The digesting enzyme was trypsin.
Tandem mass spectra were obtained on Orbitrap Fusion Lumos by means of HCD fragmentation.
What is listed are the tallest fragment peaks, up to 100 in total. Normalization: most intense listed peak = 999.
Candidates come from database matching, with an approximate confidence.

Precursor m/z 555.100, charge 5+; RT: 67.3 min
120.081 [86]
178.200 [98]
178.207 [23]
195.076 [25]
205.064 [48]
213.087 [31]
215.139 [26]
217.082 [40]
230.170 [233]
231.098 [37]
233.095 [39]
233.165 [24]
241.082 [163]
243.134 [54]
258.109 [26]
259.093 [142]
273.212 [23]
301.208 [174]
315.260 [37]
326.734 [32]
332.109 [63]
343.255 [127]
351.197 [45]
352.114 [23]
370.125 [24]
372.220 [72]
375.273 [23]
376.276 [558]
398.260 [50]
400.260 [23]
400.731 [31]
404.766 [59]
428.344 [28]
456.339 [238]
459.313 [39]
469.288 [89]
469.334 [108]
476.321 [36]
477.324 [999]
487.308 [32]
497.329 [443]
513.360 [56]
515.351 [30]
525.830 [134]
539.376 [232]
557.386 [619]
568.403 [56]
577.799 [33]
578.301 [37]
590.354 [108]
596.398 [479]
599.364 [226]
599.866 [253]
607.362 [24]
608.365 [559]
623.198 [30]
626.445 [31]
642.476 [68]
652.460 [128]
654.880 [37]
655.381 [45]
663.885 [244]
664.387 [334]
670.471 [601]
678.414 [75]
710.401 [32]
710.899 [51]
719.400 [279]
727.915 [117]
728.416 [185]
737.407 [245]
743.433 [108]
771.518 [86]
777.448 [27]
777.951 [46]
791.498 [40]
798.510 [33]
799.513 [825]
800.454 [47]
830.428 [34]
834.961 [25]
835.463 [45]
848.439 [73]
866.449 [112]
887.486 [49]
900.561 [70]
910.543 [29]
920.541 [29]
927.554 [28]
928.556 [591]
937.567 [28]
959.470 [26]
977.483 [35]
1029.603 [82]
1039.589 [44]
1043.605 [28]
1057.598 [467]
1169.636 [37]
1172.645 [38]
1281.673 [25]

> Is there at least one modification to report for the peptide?
Yes, as follows: a TMT 6/10/11-plex tag on the N-terminus, oxidation on M5 and a TMT 6/10/11-plex tag on K20.

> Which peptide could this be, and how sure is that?
  (tmt)-APVVM(ox)GSSEDVQEFLEIYRK(tmt) - 0.99

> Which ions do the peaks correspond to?
120.081 Imm-F
230.170 intact tag
273.212 a1
301.208 b1
332.109 int. SED
376.276 y1
398.260 b2
404.766 y4++
469.288 y5++
469.334 a3
497.329 b3
515.351 y2-NH3
525.830 y6++
568.403 a4
590.354 y7-H2O++
596.398 b4
599.364 y7++
599.866 y7++ isotope
654.880 y8-H2O++
655.381 y8-H2O++ isotope
663.885 y8++
664.387 y8++ isotope
678.414 y3-NH3
719.400 y9-NH3++
727.915 y9++
728.416 y9++ isotope
743.433 b5
777.448 y10++
777.951 y10++ isotope
791.498 y4-NH3
800.454 b6
834.961 y11++
835.463 y11++ isotope
887.486 b7
920.541 y5-NH3
937.567 y5
Likely co-fragmented peptide: (tmt)-LITLEEEMTK(tmt)/3 at m/z 555.66, with b2 456.339, y2 477.324, b3 557.386, y3 608.365, b4 670.471, y4 737.407, b5 799.513, y5 866.449, b6 928.556, b7 1057.598